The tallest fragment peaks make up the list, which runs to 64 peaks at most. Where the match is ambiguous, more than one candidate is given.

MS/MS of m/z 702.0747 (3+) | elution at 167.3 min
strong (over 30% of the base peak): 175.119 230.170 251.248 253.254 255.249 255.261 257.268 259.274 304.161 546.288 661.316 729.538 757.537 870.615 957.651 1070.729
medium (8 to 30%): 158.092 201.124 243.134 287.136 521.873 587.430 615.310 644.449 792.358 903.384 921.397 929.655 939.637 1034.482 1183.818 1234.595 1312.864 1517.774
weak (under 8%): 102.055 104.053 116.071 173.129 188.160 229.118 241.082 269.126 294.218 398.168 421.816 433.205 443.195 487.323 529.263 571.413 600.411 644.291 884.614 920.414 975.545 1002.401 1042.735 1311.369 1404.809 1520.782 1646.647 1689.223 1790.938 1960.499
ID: (tmt)-K(tmt)GILSLLEMN(deam)LEER (confidence 0.99)
Chemical formula: C87[13C]8H164N20[15N]2O28S | Intensity explained: 61% | Backbone bonds with an ion: 13 of 13 | Protein: Vitellogenin (MGAL_10B083961, A0A8B6F3S5) | Residues: 143-156 | Organism: Mytilus galloprovincialis | Residues whose order the peaks leave open: none
Assignments: y4+ = 546.29 | a3+ = 729.54 | b5+ = 957.65 | y2+ = 304.16 | y1+ = 175.12 | b6+ = 1070.73 | tag ion = 230.17 | b4+ = 870.62 | b3+ = 757.54 | y5+ = 661.32 | b2+ = 644.45 | y6+ = 792.36 | b7+ = 1183.82 | y7+ = 921.40 | b5-H2O+ = 939.64 | b8+ = 1312.86 | y8+ = 1034.48 | internal-LE = 243.13 | internal-LS = 201.12 | y10+ = 1234.60 | a5+ = 929.66 | y2-NH3+ = 287.14 | y1-NH3+ = 158.09 | b1+ = 587.43 | y7-H2O+ = 903.38 | y13+ = 1517.77 | y3+ = 433.21 | y5-NH3+ = 644.29 | imm(M) = 104.05 | internal-LS-CO = 173.13 | imm(E) = 102.06 | internal-N(deam)L = 229.12 | b1++ = 294.22 | y4-NH3+ = 529.26 | a6+ = 1042.74

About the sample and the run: Sample: Mytilus galloprovincialis. Peptides were produced with trypsin as the protease. The data come from LTQ Orbitrap Elite.